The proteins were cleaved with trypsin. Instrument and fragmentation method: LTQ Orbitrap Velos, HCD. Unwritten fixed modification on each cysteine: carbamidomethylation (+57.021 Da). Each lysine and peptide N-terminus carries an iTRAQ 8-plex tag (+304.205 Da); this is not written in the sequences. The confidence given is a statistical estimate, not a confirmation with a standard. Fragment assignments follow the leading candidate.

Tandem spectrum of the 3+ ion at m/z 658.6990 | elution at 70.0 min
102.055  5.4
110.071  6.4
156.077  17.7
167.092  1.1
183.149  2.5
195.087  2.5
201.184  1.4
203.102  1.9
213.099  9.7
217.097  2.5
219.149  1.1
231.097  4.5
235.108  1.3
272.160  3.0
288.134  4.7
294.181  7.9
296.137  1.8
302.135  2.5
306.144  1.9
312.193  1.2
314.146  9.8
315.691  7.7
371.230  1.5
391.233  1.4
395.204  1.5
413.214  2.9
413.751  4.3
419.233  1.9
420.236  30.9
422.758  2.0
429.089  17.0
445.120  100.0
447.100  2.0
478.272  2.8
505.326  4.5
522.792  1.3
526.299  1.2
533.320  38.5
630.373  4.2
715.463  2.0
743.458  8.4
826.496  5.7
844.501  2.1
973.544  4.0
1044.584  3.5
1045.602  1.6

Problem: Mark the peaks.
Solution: 102.06 is imm. E, 110.07 is imm. H, 156.08 is y1, 195.09 is y2-H2O, 203.10 is TE-CO internal, 213.10 is y2, 217.10 is FS-H2O internal, 231.10 is TE internal, 235.11 is FS internal, 272.16 is SAL internal, 288.13 is FSA-H2O internal, 294.18 is PIT-H2O internal, 296.14 is y3-H2O, 302.14 is TEA internal, 306.14 is FSA internal, 312.19 is PIT internal, 314.15 is y3, 371.23 is SALV internal, 395.20 is y4-H2O, 413.21 is y4, 419.23 is FSAL internal, 420.24 is b1, 505.33 is a2, 526.30 is y5, 533.32 is b2, 630.37 is b3, 715.46 is a4, 743.46 is b4, 826.50 is b5-H2O, 844.50 is b5, 973.54 is b6, 1044.58 is b7, 1045.60 is b7 isotope

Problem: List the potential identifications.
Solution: {"DLPITEAVFSALVTGH": "very strong"}

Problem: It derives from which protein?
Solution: Leucine-rich PPR motif-containing protein, mitochondrial (Lrpprc, Q5SGE0, Rattus norvegicus), residues 226 to 241.

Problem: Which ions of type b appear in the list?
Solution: b1, b2, b3, b4, b5, b6 and b7.